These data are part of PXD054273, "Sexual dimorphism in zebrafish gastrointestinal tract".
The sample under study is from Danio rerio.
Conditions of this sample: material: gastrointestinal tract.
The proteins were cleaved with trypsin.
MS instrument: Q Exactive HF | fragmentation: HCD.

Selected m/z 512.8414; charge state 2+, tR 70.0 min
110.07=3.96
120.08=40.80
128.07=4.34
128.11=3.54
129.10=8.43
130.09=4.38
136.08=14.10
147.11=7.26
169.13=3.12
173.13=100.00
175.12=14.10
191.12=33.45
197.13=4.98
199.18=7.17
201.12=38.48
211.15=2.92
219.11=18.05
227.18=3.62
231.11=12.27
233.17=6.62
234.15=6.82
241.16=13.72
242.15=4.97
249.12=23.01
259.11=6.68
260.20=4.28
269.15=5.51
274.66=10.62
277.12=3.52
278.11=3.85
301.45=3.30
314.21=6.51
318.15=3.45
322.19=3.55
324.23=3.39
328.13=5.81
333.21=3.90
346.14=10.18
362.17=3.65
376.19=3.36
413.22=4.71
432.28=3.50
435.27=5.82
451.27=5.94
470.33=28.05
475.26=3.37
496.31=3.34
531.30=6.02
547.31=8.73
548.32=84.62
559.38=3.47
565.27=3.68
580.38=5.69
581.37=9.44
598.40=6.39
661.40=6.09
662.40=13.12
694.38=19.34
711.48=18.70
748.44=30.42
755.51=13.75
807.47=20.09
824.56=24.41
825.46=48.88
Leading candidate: SLLLQPLLK
Probability correct: 0.99
PTMs: none; Elemental formula: C49H89N11O12; Calculated mass: 1023.6692 Da; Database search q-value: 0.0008; Protein: Alsin isoform X1 (als2b, A0A8M3B372); Neutral mass: 1023.668 Da
Peak annotations:
m/z 173.13: a2
m/z 201.12: b2
m/z 470.33: y4
m/z 824.56: y7
m/z 711.48: y6
m/z 581.37: y5-NH3
m/z 129.10: y1-H2O
m/z 147.11: y1
m/z 314.21: b3
m/z 598.40: y5
m/z 130.09: y1-NH3
m/z 260.20: y2
m/z 324.23: int. PLL
Likely also present: AFLFDVVSK/2 at m/z 513.29, with b2 219.11, y2 234.15, y3 333.21, y4 432.28, y5 547.31, y6 694.38, y7 807.47